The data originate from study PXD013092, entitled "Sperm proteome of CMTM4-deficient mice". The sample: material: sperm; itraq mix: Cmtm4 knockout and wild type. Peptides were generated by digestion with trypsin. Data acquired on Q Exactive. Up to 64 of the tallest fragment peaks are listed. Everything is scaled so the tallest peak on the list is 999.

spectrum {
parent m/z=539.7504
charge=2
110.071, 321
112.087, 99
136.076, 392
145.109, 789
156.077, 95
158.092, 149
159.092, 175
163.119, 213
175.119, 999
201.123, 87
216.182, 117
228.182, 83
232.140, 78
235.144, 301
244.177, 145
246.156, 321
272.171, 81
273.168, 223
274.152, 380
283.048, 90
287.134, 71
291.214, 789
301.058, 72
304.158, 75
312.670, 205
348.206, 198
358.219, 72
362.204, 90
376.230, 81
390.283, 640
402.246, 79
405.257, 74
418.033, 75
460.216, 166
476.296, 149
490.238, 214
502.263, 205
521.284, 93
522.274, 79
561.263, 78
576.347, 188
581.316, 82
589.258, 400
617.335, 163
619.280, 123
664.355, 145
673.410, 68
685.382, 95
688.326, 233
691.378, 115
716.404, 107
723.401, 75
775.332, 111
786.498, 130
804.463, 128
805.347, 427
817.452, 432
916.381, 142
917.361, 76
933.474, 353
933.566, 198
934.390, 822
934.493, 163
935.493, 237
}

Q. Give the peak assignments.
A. y1 175.12, y2 304.16, y3 490.24, y4 619.28, y6 805.35, b1 274.15, b3 460.22, b4 589.26, b5 775.33, y1-NH3 158.09, y2-NH3 287.13, a1 246.16, a4 561.26, immonium R-NH3 112.09, immonium W 159.09, tag ion 145.11

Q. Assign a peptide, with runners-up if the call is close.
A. [iTRAQ4plex]-EGEEWER
Confidence: almost certain, 99%
Lower-ranked matches: none

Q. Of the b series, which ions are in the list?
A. b1, b3, b4 and b5.

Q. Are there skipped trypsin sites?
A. There are none.